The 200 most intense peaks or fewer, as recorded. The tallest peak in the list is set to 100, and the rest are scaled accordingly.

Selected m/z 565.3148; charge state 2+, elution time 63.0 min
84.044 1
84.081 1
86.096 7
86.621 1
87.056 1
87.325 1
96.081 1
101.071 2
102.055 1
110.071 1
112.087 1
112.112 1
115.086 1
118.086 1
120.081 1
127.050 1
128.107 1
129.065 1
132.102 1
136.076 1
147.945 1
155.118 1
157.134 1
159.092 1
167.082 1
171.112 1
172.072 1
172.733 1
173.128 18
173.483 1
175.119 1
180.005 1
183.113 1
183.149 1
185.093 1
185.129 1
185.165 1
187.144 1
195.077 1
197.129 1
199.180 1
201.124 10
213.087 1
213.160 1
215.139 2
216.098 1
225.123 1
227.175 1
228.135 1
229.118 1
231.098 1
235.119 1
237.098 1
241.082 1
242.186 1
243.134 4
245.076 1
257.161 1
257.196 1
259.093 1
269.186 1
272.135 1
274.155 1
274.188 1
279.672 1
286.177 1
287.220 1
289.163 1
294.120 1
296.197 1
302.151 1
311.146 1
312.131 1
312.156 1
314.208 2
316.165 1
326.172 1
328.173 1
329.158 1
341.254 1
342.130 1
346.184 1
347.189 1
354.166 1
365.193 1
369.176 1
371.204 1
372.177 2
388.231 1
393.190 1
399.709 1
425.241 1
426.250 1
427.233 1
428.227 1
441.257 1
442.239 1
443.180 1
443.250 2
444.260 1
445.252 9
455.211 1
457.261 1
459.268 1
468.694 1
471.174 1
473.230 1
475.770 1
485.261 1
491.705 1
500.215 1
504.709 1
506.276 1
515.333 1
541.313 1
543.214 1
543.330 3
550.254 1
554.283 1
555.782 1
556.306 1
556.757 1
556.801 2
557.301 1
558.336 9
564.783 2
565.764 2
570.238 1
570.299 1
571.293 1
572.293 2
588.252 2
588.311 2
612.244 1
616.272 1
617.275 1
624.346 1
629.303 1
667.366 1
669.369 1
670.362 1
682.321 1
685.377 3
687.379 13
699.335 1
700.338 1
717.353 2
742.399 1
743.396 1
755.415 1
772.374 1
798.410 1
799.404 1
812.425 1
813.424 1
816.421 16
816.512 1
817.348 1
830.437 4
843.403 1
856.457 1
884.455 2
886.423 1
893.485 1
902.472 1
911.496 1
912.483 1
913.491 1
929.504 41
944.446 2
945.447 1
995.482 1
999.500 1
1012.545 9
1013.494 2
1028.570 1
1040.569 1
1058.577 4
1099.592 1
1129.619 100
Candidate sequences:
1) TVLEEIGNRV (near certain, 99%)
Calculated mass: 1128.6139 Da; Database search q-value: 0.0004; Taxon: Homo sapiens; Measured neutral mass: 1128.615 Da
Fragment annotation: prec 1129.619 | y8 929.504 | a2 173.128 | y7 816.421 | y6 687.379 | b2 201.124 | b9 1012.545 | y4 445.252 | y5 558.336 | imm. L/I 86.096 | internal LE 243.134 | b6 685.377 | b3 314.208 | internal LE-CO 215.139 | prec-NH3++ 556.801 | internal LEE 372.177 | b5 572.293 | b4 443.250 | y7-H2O 798.410 | prec-H2O++ 556.306 | y1 118.086 | y3 388.231 | imm. E 102.055 | internal EE 259.093 | y8-NH3 912.483 | b5-H2O 554.283 | imm. E-H2O 84.044 | y2-NH3 257.161 | b6-H2O 667.366 | y6-H2O 669.369 | b7 742.399 | internal VL-CO 185.165 | y2 274.188 | y4-NH3 428.227 | y5-NH3 541.313 | y8-H2O 911.496 | b4-H2O 425.241 | y9 1028.570 | y3-NH3 371.204 | b2-H2O 183.113 | internal EE-CO 231.098 | y9-NH3++ 506.276 | internal GN 172.072 | imm. R-NH3 112.087 | internal VL 213.160 | prec-NH3++ iso1 557.301 | internal EE-H2O 241.082 | internal GNR 328.173 | internal LEEI 485.261 | internal LE-H2O 225.123 | internal LEE-H2O 354.166 | internal IGNR 441.257 | imm. N 87.056 | y7-H2O++ 399.709 | y5++ 279.672 | b3-H2O 296.197 | internal IG 171.112 | y8-NH3 iso1 913.491 | b7 iso1 743.396

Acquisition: This one is from Homo sapiens. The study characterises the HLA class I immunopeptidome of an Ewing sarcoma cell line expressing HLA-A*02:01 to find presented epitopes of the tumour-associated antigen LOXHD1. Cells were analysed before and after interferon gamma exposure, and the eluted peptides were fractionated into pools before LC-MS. Recorded for this sample: run type: fraction series; strain: SK-N-MC expressing HLA-A*02:01; material: cells; health: Ewing sarcoma; treatment: untreated; extract: HLA class I peptides (bb7.2 immunoprecipitation); fraction: 2. Protease treatment was omitted before the peptides were measured. Instrument for these spectra: Orbitrap Fusion.